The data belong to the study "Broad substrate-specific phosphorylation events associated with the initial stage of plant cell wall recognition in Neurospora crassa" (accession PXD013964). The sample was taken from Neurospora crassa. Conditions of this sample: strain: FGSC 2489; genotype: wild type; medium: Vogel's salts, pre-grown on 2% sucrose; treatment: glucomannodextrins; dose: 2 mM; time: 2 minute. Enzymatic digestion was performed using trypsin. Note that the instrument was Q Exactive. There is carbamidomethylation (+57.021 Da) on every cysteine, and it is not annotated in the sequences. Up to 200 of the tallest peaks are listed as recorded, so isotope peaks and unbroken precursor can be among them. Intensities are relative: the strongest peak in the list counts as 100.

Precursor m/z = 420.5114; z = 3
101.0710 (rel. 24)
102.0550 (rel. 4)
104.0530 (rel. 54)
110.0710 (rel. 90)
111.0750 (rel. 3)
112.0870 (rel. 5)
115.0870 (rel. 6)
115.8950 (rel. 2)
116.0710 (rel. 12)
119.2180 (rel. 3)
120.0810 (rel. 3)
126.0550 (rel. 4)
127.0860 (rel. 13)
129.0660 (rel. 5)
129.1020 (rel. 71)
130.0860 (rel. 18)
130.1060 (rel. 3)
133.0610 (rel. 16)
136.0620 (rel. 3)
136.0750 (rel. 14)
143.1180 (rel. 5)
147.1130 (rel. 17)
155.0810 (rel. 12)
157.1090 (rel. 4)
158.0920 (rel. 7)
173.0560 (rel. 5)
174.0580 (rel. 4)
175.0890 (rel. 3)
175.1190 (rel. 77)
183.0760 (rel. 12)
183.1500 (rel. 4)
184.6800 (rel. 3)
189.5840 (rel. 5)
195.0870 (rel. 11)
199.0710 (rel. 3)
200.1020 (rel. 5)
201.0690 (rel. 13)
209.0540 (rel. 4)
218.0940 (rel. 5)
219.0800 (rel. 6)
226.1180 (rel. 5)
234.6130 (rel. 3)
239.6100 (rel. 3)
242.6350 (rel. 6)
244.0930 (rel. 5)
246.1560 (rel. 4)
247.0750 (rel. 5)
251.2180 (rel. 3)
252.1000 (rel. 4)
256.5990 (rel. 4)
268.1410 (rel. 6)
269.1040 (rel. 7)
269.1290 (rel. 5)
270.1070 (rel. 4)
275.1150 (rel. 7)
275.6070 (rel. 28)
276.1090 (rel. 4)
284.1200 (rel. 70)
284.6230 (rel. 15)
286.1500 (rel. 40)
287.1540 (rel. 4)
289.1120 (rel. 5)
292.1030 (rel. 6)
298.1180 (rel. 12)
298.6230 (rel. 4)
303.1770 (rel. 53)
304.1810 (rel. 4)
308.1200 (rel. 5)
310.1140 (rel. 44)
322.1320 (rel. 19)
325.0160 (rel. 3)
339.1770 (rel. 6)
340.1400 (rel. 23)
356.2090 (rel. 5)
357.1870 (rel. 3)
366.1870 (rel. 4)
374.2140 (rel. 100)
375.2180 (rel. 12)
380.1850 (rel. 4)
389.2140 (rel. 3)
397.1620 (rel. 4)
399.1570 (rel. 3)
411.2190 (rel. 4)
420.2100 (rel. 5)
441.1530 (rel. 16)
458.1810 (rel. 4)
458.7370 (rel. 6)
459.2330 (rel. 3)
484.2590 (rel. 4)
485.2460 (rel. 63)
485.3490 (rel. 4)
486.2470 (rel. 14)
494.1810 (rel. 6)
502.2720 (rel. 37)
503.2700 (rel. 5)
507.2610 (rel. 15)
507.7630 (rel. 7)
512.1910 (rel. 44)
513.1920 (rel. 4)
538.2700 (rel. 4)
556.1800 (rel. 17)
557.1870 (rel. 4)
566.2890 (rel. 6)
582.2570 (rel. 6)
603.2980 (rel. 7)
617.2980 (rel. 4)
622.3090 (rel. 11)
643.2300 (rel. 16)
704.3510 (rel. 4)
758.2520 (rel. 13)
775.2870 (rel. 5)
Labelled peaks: 101.0710 = immonium Q | 104.0530 = immonium M | 110.0710 = immonium H | 111.0750 = immonium H iso1 | 112.0870 = immonium R-NH3 | 157.1090 = y1-H2O | 158.0920 = y1-NH3 | 173.0560 = internal GD | 175.0890 = a2 | 175.1190 = y1 | 195.0870 = internal HG | 200.1020 = internal QA | 219.0800 = internal DM-CO | 244.0930 = internal DQ | 247.0750 = internal DM | 256.5990 = b5²⁺ | 269.1040 = internal MH | 286.1500 = y2-NH3 | 287.1540 = y2-NH3 iso1 | 303.1770 = y2 | 304.1810 = y2 iso1 | 310.1140 = internal HGD | 322.1320 = b3-H2O | 340.1400 = b3 | 357.1870 = y3-NH3 | 374.2140 = y3 | 375.2180 = y3 iso1 | 397.1620 = b4 | 441.1530 = internal MHGD | 484.2590 = y4-H2O | 485.2460 = y4-NH3 | 486.2470 = y4-NH3 iso1 | 494.1810 = b5-H2O | 502.2720 = y4 | 512.1910 = b5 | 513.1920 = b5 iso1 | 617.2980 = y5 | 643.2300 = b6 | 758.2520 = b7
Peptide: AMHGDMDQAQR [99%]
Elemental formula: C48H78N18O18S2
Calculated mass: 1258.5183 Da
Precursor mass error: -4.7 ppm
Cleavages seen: 8 of 10
Source protein: ATP-dependent RNA helicase eIF4A (tif-1, Q7RV88)
Observed mass: 1258.512 Da